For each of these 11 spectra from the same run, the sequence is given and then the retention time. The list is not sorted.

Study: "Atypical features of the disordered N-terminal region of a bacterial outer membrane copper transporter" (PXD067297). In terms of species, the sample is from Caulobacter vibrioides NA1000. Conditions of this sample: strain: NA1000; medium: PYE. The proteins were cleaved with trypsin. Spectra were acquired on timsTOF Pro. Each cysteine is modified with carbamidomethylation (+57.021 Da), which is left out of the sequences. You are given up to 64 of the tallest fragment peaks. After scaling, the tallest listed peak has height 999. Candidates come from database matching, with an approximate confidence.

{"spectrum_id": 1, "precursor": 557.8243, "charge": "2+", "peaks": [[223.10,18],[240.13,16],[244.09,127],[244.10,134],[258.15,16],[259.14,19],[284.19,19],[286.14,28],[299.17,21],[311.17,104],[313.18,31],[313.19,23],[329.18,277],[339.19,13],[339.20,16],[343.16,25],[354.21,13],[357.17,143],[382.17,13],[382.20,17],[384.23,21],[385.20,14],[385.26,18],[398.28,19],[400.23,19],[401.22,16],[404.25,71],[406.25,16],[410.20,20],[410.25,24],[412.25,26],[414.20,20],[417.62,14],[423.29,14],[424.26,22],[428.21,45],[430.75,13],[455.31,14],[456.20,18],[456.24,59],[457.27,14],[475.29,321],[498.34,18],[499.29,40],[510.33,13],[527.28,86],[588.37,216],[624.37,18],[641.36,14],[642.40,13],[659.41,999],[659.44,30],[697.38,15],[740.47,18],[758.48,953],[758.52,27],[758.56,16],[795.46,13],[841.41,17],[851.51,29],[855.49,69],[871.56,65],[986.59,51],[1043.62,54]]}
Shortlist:
#1 AGDIVAIAGLSK, probability 99%
Peak annotations: b(3) = 244.09; IVA internal = 284.19; GDI internal = 286.14; a(4) = 329.18; b(4) = 357.17; y(4) = 404.25; b(5) = 456.24; y(5)-H2O = 457.27; y(5) = 475.29; b(6) = 527.28; y(6) = 588.37; y(7) = 659.41; y(8)-H2O = 740.47; y(8) = 758.48; y(9) = 871.56; y(10) = 986.59; y(11) = 1043.62
Eluted at 36.2 min

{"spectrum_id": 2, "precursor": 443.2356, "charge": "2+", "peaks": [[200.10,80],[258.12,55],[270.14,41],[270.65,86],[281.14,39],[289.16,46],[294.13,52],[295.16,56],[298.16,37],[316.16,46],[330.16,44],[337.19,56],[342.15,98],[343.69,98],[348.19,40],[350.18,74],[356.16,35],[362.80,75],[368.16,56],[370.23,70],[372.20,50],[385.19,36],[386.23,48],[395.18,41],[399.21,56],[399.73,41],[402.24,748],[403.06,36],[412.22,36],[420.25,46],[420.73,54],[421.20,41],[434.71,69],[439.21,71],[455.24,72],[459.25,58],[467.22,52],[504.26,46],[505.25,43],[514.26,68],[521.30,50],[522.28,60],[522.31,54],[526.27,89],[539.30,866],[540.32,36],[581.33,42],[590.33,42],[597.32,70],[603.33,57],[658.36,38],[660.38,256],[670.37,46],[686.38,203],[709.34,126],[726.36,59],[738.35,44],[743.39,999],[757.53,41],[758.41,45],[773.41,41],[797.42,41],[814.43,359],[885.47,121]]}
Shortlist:
#1 AAGFHLNR, probability 99%
Peak annotations: b(3) = 200.10; y(2) = 289.16; y(5)(2+) = 343.69; y(6)(2+) = 372.20; y(7)-NH3(2+) = 399.21; y(3) = 402.24; GFHL internal = 455.24; y(4)-NH3 = 522.28; y(4) = 539.30; b(6) = 597.32; y(5) = 686.38; y(6)-NH3 = 726.36; y(6) = 743.39; y(7)-NH3 = 797.42; y(7) = 814.43; precursor = 885.47
Eluted at 20.1 min

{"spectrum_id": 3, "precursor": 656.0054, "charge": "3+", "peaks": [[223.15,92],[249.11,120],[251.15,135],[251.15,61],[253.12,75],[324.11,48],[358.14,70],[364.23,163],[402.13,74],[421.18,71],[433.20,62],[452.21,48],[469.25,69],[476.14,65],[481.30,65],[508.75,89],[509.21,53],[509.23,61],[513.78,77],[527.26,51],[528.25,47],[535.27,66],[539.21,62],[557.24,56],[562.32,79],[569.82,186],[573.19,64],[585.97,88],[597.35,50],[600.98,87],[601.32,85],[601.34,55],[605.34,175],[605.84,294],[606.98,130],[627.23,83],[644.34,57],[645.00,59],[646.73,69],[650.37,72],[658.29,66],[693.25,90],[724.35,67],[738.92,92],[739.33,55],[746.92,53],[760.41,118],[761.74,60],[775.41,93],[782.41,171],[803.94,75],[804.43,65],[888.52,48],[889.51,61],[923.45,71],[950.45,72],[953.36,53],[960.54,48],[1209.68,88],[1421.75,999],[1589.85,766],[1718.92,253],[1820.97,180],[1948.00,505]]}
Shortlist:
#1 HILFTYLHLAPDPAQTE, probability 99%
Peak annotations: a(2) = 223.15; y(2) = 249.11; b(2) = 251.15; b(3) = 364.23; PDPAQ internal = 509.23; b(9)(2+) = 569.82; b(10)(2+) = 605.34; y(7)-H2O = 739.33; b(6) = 775.41; y(9)-H2O = 923.45; b(10) = 1209.68; b(12) = 1421.75; b(14) = 1589.85
Eluted at 48.5 min

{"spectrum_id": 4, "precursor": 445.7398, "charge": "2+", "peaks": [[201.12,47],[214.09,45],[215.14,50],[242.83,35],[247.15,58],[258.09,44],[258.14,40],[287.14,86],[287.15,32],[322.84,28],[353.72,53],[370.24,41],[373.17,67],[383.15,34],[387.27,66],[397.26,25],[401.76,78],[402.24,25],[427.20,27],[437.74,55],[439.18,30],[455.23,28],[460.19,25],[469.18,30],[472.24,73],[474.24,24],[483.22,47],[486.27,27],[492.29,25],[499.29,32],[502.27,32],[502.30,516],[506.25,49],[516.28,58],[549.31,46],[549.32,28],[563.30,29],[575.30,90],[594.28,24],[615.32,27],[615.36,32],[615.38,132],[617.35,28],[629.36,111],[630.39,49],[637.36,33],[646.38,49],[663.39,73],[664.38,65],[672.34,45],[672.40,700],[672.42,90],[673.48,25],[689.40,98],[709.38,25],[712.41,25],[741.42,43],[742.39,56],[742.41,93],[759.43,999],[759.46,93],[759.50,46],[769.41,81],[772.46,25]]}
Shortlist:
#1 MSGIDVLR, probability 99%
Peak annotations: b(3)-H2O = 258.09; SGID internal = 373.17; y(3) = 387.27; y(4) = 502.30; y(5) = 615.38; y(6) = 672.40; y(7)-H2O = 741.42; y(7)-NH3 = 742.41; y(7) = 759.43
Eluted at 30.9 min

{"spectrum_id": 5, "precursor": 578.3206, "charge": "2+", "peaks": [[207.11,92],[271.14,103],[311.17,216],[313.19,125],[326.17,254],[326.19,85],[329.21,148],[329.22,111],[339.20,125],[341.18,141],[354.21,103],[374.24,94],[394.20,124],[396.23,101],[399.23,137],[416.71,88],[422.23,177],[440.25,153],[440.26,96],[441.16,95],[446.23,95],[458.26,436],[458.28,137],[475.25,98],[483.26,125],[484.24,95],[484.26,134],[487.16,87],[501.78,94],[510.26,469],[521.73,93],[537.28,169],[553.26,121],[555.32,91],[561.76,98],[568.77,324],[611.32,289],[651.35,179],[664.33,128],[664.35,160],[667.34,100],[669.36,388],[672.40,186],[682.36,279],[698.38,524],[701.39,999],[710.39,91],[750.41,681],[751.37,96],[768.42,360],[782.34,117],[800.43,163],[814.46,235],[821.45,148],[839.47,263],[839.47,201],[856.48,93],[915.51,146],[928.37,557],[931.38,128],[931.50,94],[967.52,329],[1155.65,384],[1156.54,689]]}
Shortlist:
#1 VGTVTPNVAQAV, probability 99%
Peak annotations: b(4)-H2O = 339.20; TVTP internal = 399.23; b(5)-H2O = 440.25; b(5) = 458.26; PNVAQ internal = 510.26; b(6) = 555.32; b(7)-H2O = 651.35; b(7) = 669.36; y(7) = 698.38; b(8)-H2O = 750.41; b(8) = 768.42; b(9)-H2O = 821.45; b(9) = 839.47; b(10) = 967.52
Eluted at 31.5 min

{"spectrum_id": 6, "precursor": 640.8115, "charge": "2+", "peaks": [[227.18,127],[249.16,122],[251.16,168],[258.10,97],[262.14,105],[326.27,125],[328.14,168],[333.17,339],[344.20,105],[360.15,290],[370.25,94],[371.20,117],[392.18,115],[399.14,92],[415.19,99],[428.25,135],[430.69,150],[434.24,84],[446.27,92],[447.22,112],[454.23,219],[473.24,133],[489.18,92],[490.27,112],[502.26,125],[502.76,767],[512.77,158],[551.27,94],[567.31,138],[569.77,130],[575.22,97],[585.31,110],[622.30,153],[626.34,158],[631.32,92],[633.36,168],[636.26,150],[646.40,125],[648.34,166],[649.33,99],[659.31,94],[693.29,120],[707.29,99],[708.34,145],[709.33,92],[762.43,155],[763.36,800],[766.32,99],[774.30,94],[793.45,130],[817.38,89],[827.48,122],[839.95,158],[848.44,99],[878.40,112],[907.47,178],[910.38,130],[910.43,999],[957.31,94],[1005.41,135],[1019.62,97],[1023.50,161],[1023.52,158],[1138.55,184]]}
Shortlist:
#1 AADIFN[Deamidated]MALADK, probability 98%
Peak annotations: b(3) = 258.10; y(2) = 262.14; y(3) = 333.17; b(4) = 371.20; y(4)-H2O = 428.25; y(4) = 446.27; ADIF internal = 447.22; y(10)(2+) = 569.77; y(6)-NH3 = 631.32; y(6) = 648.34; y(7) = 763.36; y(8) = 910.43; y(9) = 1023.52; y(10) = 1138.55
Eluted at 46.6 min

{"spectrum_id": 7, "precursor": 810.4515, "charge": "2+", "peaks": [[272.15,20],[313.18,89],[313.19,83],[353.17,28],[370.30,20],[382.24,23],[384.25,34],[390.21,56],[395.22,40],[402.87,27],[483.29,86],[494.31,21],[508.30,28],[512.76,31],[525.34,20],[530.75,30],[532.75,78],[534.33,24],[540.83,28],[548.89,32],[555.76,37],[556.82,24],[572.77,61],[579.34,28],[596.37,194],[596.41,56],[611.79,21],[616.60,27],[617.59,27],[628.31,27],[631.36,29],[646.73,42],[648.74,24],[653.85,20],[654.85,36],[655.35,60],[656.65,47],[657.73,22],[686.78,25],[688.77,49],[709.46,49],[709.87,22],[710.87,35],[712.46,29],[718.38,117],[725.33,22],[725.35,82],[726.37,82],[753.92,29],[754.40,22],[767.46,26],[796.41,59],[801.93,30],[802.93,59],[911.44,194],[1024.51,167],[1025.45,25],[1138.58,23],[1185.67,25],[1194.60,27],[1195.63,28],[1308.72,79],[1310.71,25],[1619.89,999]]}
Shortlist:
#1 LAQLGLLDAPHTSAGR, probability 90%
Peak annotations: b(3) = 313.19; y(4) = 390.21; b(5) = 483.29; y(10)(2+) = 512.76; b(11)-NH3(2+) = 556.82; b(6)-NH3 = 579.34; b(6) = 596.37; y(6) = 628.31; b(7) = 709.46; y(14)-NH3(2+) = 709.87; y(14)(2+) = 718.38; y(7) = 725.35; y(15)(2+) = 753.92; y(8) = 796.41; precursor-NH3(2+) = 801.93; y(9) = 911.44; y(10) = 1024.51; y(12) = 1194.60; precursor = 1619.89
Eluted at 33.7 min

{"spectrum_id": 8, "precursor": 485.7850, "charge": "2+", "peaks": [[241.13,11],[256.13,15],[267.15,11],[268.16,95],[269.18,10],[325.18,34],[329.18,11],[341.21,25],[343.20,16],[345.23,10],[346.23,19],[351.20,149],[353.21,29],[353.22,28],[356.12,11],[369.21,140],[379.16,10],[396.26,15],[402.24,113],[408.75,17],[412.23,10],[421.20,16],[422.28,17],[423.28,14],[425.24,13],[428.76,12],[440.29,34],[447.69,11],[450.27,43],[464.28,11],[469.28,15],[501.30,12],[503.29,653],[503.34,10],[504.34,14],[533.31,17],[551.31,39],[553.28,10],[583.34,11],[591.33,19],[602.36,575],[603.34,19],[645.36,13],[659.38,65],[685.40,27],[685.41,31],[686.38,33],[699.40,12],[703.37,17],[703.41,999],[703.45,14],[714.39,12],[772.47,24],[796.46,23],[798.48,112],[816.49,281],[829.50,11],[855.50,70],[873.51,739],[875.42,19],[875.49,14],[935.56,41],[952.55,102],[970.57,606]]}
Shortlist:
#1 PGLTVTGGLR, probability 99%
Peak annotations: b(3) = 268.16; TGGL internal = 329.18; a(4) = 341.21; y(7)-H2O(2+) = 343.20; y(3) = 345.23; b(4)-H2O = 351.20; b(4) = 369.21; y(4) = 402.24; y(8)(2+) = 408.75; b(5)-H2O = 450.27; y(5) = 503.29; b(6)-H2O = 551.31; y(6) = 602.36; y(7)-H2O = 685.40; y(7)-NH3 = 686.38; y(7) = 703.41; b(9) = 796.46; y(8)-H2O = 798.48; y(8) = 816.49; y(9)-H2O = 855.50; y(9) = 873.51; precursor = 970.57
Eluted at 32.5 min

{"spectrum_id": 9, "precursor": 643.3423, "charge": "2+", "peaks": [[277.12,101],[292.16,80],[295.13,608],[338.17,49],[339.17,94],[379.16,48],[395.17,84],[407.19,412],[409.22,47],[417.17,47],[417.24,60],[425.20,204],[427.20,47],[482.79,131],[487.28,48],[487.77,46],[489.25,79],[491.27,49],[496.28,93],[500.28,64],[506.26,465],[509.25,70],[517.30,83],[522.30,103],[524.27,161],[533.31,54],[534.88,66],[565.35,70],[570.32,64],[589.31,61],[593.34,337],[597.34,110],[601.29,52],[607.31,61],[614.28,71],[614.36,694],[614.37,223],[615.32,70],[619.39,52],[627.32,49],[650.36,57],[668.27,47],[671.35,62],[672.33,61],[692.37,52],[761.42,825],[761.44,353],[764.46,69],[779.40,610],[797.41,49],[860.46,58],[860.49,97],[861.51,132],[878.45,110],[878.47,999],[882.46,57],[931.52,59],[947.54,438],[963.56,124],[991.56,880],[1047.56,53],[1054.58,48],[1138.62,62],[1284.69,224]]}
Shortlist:
#1 ASIIHAGEVLFE, probability 98%
Peak annotations: y(2)-H2O = 277.12; y(2) = 295.13; HAGE internal = 395.17; b(10)-H2O(2+) = 487.28; b(10)(2+) = 496.28; b(5) = 522.30; a(6) = 565.35; b(6) = 593.34; b(7) = 650.36; b(8) = 779.40; b(9)-H2O = 860.46; b(9) = 878.47; a(10) = 963.56; b(10) = 991.56; b(11) = 1138.62
Eluted at 44.5 min

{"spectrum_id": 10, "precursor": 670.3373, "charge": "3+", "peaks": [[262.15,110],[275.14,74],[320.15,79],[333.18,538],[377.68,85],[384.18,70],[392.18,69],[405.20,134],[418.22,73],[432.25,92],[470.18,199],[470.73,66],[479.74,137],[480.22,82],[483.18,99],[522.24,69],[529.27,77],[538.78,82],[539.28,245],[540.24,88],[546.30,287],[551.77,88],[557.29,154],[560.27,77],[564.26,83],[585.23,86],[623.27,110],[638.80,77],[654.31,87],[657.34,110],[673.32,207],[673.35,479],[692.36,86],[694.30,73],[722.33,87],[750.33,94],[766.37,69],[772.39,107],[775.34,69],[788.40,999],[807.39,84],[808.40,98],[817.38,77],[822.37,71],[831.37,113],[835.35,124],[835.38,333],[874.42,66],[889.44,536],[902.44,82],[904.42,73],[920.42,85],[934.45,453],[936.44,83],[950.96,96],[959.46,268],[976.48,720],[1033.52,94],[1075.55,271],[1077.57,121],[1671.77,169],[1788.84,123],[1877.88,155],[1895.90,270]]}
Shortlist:
#1 LAN[Deamidated]GSIDYVVSTNQNVASR, probability 90%
Peak annotations: y(2) = 262.15; y(3) = 333.18; y(4) = 432.25; y(9)-H2O(2+) = 479.74; y(5)-NH3 = 529.27; b(6)-H2O = 539.28; y(5) = 546.30; b(6) = 557.29; b(7)-H2O = 654.31; y(6)-NH3 = 657.34; y(7) = 788.40; a(8) = 807.39; b(8)-H2O = 817.38; b(8) = 835.38; y(8) = 889.44; y(17)-NH3(2+) = 904.42; b(9) = 934.45; y(9)-NH3 = 959.46; y(9) = 976.48; b(10) = 1033.52; y(10) = 1075.55; y(18)-H2O = 1877.88; y(18) = 1895.90
Eluted at 30.4 min

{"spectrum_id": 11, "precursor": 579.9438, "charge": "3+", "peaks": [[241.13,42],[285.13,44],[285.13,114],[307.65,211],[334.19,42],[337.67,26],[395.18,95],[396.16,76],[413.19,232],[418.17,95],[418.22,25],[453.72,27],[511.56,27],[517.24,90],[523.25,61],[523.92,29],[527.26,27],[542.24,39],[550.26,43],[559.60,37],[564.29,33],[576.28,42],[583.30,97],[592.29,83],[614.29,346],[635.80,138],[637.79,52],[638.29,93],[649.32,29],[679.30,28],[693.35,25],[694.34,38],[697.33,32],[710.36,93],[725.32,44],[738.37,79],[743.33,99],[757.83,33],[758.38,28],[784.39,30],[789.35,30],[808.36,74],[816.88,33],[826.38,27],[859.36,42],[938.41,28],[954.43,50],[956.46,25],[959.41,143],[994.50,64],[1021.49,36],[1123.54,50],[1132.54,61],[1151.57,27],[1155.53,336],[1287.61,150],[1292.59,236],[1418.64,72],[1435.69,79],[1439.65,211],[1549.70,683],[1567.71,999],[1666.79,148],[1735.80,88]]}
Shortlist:
#1 AVQFHPVTDEPVHFD, probability 99%
Peak annotations: FH internal = 285.13; y(5)(2+) = 307.65; HPV internal = 334.19; QFH internal = 413.19; y(3) = 418.17; y(4) = 517.24; PVTDE internal = 542.24; b(5) = 583.30; y(5) = 614.29; y(11)-H2O(2+) = 637.79; y(6)-H2O = 725.32; y(6) = 743.33; y(8) = 959.41; y(10) = 1155.53; y(11) = 1292.59; y(12) = 1439.65; y(13)-H2O = 1549.70; y(13) = 1567.71; y(14) = 1666.79
Eluted at 34.6 min